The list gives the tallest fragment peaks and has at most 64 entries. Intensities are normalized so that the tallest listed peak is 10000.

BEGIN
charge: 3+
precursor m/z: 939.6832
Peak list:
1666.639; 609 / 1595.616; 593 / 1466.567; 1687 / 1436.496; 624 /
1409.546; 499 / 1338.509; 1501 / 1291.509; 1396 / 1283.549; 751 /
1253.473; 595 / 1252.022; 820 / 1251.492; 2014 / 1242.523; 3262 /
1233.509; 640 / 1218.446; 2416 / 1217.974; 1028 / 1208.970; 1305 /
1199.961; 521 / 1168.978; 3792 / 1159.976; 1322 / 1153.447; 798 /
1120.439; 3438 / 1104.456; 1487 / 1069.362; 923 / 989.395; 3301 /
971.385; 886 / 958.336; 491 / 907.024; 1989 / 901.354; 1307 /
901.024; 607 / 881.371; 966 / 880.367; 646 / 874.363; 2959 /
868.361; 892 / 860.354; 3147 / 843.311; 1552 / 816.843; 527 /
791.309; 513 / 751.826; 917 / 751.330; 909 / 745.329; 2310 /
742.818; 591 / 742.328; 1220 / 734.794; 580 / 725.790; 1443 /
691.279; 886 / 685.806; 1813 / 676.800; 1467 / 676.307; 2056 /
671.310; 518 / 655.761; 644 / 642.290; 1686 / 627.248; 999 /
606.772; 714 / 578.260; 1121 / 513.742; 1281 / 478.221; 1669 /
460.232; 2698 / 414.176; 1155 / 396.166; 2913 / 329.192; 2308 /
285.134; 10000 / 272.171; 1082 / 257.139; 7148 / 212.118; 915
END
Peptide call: HFESTGRAS(ph)AEGASMMEDS(ph)SEMGPR
Assignment confidence: uncertain, 55%
Competing matches: HFES(ph)TGRASAEGASMMEDS(ph)SEMGPR (outside chance, 30%); HFEST(ph)GRASAEGASMMEDS(ph)SEMGPR (outside chance, 10%)
Same sequence; the site is what is uncertain.
Neutral mass: 2816.028 Da
Interpreted peaks, taking the likeliest candidate: y2 +PR 272.171 | y3 +G 329.192 | y4 +M 460.232 | y6 +SE 676.307 | y7 +S(ph) 843.311 | y8 +D 958.336 | y12 1436.496 | b2 +HF 285.134 | b3 +E 414.176 | b11++ 627.248 | b12++ +G 655.761 | b13++ +A 691.279 | b14++ +S 734.794 | y7-H3PO4 745.329 | y8-H3PO4 860.354 | y9-H3PO4 989.395 | y9-H2O 1069.362 | y10-H3PO4 1120.439 | y12-H3PO4 1338.509 | y13-H3PO4 1409.546 | y14-H3PO4 1466.567 | y15-H3PO4 1595.616 | y16-H3PO4 1666.639 | y22-H3PO4++ 1153.447 | y23-H3PO4++ 1217.974 | y24-H3PO4++ 1291.509 | b3-H2O 396.166 | b9-H3PO4++ 478.221 | b10-H3PO4++ 513.742 | b11-H3PO4++ 578.260 | b12-H3PO4++ 606.772 | b13-H3PO4++ 642.290 | b14-H3PO4++ 685.806 | b14-H2O++ 725.790 | b15-H3PO4++ 751.330 | b15-H2O++ 791.309 | b16-H3PO4++ 816.843 | b17-H3PO4++ 881.371 | a2 257.139 | parent-H3PO4+++ 907.024 | b15-H3PO4++ iso1 751.826

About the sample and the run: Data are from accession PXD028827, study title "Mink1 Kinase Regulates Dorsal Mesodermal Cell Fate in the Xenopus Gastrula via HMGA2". The sample was sourced from Xenopus tropicalis. The sample: material: whole embryo lysate, soluble fraction; genotype: mink1 crispant; treatment: Cas9 with mink1 sgRNA injection; time: stage 12. These spectra were measured on LTQ Orbitrap Elite.